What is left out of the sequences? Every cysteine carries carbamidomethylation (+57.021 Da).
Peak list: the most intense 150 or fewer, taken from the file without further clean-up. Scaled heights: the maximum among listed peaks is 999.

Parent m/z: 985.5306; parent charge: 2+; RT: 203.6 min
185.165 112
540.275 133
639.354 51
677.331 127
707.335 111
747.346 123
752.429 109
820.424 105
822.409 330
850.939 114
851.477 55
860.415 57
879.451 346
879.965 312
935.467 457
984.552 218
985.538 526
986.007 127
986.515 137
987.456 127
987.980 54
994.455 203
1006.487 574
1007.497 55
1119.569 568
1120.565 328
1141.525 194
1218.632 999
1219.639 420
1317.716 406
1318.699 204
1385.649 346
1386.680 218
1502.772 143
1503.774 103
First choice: LVGPTGQVVLADINDSMLK, very high, 99%
PTMs: none
Formula: C86H148N22O28S
Precursor mass error: -4.4 ppm
Matched intensity: 64%
Bonds covered: 10 of 18
Protein match: Ubiquinone/menaquinone biosynthesis C-methyltransferase UbiE (ubiE, Q88D17)
Residues whose order the peaks leave open: L1-V2, P4-T5, G6-Q7, N14-K19
Peak identities: 1218.632: y11, 1006.487: y9, 1119.569: y10, 985.538: precursor^2+, 935.467: y8, 1219.639: y11 isotope, 1317.716: y12, 879.451: y17^2+, 1120.565: y10 isotope, 1502.772: y14, 850.939: y16^2+, 185.165: a2, 707.335: y6, 752.429: b8, 820.424: y7, 1503.774: y14 isotope, 1007.497: y9 isotope
Probably mixed in: HLNSGDVVIFSAGTGNPFFTTDSAACLR [z=3] - 822.409: b8, 994.455: y9, 1141.525: y10, 1385.649: y12

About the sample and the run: The sample derives from Pseudomonas putida KT2440. Experimental condition: strain: PaW85 (KT2440 isogenic); material: whole cells; genotype: truA deletion; medium: M9 glucose + casamino acids; time: mid-log phase. Cleavage enzyme: trypsin. Which instrument? LTQ Orbitrap XL.